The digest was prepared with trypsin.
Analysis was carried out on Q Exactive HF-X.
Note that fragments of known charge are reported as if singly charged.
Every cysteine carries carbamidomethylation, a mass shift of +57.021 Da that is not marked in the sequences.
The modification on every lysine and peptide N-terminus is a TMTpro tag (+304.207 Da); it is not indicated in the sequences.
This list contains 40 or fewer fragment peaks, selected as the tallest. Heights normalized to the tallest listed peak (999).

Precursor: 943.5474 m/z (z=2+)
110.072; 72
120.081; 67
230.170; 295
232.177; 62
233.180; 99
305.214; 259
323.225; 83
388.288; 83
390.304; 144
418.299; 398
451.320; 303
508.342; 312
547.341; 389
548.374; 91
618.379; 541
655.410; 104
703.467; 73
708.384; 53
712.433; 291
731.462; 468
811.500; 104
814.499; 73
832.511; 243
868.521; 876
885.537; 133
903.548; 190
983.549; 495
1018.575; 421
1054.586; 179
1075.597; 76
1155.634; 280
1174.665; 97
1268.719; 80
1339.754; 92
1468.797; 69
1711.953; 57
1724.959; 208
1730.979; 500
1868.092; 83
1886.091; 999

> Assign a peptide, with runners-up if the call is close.
LEAITAN[Deamidated]GVGFGK, secure

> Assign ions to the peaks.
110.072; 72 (?)
120.081; 67 (F immonium)
230.170; 295 (?)
232.177; 62 (?)
233.180; 99 (?)
305.214; 259 (cleaved tag)
323.225; 83 (?)
388.288; 83 (?)
390.304; 144 (a1)
418.299; 398 (b1)
451.320; 303 (y1)
508.342; 312 (y2)
547.341; 389 (b2)
548.374; 91 (?)
618.379; 541 (b3)
655.410; 104 (y3)
703.467; 73 (a4)
708.384; 53 (?)
712.433; 291 (y4)
731.462; 468 (b4)
811.500; 104 (y5)
814.499; 73 (b5-H2O)
832.511; 243 (b5)
868.521; 876 (y6)
885.537; 133 (b6-H2O)
903.548; 190 (b6)
983.549; 495 (y7)
1018.575; 421 (b7)
1054.586; 179 (y8)
1075.597; 76 (b8)
1155.634; 280 (y9)
1174.665; 97 (b9)
1268.719; 80 (y10)
1339.754; 92 (y11)
1468.797; 69 (y12)
1711.953; 57 (?)
1724.959; 208 (?)
1730.979; 500 (?)
1868.092; 83 (?)
1886.091; 999 (parent)

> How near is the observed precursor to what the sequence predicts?
The calculated value is m/z 943.5476, and the resulting error is -0.2 ppm.

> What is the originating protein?
Transforming growth factor beta receptor type 3 isoform X1 (TGFBR3, A0A9F2KWS4), residues 290 to 302.

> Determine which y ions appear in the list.
y1, y2, y3, y4, y5, y6, y7, y8, y9, y10, y11 and y12.

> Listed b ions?
b1, b2, b3, b4, b5, b6, b7, b8 and b9.